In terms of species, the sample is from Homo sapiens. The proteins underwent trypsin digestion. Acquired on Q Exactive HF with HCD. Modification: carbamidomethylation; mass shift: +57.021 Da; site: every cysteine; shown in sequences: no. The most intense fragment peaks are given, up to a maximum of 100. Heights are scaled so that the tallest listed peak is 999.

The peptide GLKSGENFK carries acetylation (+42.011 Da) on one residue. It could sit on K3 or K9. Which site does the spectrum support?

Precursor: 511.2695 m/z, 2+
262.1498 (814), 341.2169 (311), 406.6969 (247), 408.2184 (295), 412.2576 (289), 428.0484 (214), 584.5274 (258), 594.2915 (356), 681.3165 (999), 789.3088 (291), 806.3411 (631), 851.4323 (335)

b3 at 341.2169, y5 at 594.2915 and y6 at 681.3165 will fit K3 but will not fit K9. GLK(ac)SGENFK, with K3 as the site.

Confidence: 99%
Fragment assignments:
681.3165 y6
594.2915 y5
851.4323 y7
341.2169 b3
408.2184 y3